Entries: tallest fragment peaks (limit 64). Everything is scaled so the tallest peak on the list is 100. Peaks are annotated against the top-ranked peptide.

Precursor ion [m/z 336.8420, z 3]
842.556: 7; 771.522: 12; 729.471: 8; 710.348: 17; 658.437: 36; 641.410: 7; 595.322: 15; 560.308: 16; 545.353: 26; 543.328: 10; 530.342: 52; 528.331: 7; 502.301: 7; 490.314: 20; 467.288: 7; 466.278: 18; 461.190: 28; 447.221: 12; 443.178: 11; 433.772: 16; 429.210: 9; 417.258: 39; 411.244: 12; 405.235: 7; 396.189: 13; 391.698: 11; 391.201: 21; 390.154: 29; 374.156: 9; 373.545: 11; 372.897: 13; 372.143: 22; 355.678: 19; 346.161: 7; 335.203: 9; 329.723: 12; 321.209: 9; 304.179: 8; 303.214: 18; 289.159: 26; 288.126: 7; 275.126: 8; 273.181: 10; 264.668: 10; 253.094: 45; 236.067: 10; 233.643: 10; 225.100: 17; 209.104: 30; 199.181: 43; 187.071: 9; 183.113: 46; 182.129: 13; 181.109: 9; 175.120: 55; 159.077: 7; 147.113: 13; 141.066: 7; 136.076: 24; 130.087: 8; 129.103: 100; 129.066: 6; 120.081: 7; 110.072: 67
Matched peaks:
mz,ion
175.120,y1 +R
303.214,y2 +K
466.278,y3 +Y
233.643,y3^2
595.322,y4 +E
710.348,y5 +D
355.678,y5^2
391.201,y6^2 +A
289.159,y4-H2O^2
396.189,b4-H2O
136.076,immonium Y
Peptide call: QVADEYKR, high
Share of listed intensity explained: 20%; Bonds covered: 6 of 7; Measured neutral mass: 1007.504 Da

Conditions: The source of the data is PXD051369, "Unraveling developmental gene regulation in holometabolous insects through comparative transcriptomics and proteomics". The biological source of the sample is Bombyx mori. Sample details: material: whole animal; time: pupa, day 3 post-pupation; stage: pupa. Proteins were proteolysed with trypsin. Fragmentation was carried out by HCD, with Orbitrap Exploris 480 as the instrument.